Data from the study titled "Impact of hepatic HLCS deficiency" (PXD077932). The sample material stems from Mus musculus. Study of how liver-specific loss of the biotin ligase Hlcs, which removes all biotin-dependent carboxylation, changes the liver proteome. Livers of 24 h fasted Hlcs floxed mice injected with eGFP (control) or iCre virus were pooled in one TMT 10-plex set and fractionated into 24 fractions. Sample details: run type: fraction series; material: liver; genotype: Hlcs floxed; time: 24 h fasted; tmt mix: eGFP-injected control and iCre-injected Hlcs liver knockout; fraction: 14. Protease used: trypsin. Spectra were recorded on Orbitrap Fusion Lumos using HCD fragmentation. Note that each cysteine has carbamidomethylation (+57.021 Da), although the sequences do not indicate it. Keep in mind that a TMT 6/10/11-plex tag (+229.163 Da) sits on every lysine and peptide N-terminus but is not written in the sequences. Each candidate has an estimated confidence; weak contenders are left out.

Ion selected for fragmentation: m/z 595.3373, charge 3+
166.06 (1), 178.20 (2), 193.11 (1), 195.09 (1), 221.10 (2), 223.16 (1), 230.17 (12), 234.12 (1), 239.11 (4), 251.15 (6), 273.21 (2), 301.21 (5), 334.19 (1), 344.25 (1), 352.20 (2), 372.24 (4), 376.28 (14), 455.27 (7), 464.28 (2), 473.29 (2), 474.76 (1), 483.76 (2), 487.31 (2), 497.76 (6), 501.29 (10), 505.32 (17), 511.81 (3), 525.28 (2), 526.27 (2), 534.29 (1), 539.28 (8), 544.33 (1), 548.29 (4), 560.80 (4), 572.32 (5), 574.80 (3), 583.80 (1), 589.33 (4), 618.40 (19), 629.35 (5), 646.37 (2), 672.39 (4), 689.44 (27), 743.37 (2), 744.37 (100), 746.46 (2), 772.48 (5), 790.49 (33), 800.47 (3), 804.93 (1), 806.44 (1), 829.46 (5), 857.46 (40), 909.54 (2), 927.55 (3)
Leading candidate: AAEAGDLHTALEK
Match confidence: 0.99
Chemical formula: C72[13C]8H132N18[15N]2O25 | Theoretical neutral mass: 1782.9882 Da | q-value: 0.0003 | Protein match: Tetratricopeptide repeat protein 36 (Ttc36, Q8VBW8) | Protein's organism: Mus musculus | Order taken from the database: none
Matched peaks:
| m/z | ion |
|---|---|
| 221.10 | int HT-H2O |
| 223.16 | int LH-CO |
| 230.17 | cleaved tag |
| 239.11 | int HT |
| 251.15 | int LH |
| 273.21 | a1 |
| 301.21 | b1 |
| 334.19 | int LHT-H2O |
| 344.25 | a2 |
| 352.20 | int LHT |
| 372.24 | b2 |
| 376.28 | y1 |
| 455.27 | y6-H2O 2+ |
| 464.28 | y6 2+ |
| 473.29 | a3 |
| 487.31 | y2-H2O |
| 497.76 | b8 2+ |
| 501.29 | b3 |
| 505.32 | y2 |
| 511.81 | y7-H2O 2+ |
| 539.28 | b9-H2O 2+ |
| 544.33 | a4 |
| 548.29 | b9 2+ |
| 572.32 | b4 |
| 574.80 | b10-H2O 2+ |
| 583.80 | b10 2+ |
| 589.33 | prec-H2O 3+ |
| 618.40 | y3 |
| 629.35 | b5 |
| 689.44 | y4 |
| 744.37 | b6 |
| 772.48 | y5-H2O |
| 790.49 | y5 |
| 829.46 | a7 |
| 857.46 | b7 |
| 909.54 | y6-H2O |
| 927.55 | y6 |